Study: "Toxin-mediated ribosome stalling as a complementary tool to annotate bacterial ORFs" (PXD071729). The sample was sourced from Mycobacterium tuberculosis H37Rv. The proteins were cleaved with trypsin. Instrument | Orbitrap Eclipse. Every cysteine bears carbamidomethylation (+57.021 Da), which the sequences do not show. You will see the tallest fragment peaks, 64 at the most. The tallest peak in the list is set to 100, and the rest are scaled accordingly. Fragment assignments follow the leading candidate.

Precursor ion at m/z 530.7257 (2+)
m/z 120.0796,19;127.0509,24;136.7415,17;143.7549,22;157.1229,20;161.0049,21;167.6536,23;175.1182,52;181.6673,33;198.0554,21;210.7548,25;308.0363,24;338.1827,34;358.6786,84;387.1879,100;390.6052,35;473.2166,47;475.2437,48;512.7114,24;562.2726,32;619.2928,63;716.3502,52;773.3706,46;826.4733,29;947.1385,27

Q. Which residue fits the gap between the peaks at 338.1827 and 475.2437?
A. The difference is 137.0610, which corresponds to histidine (H), residue mass 137.0589.

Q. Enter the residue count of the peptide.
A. A total of 10 residues.

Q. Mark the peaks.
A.
ion	m/z
y7++	387.1879
y6++	358.6786
y5+	619.2928
y6+	716.3502
y1+	175.1182
y3+	475.2437
y9++	473.2166
y7+	773.3706
y2+	338.1827
y4+	562.2726

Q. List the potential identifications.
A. DGDGPGSHYR - almost certain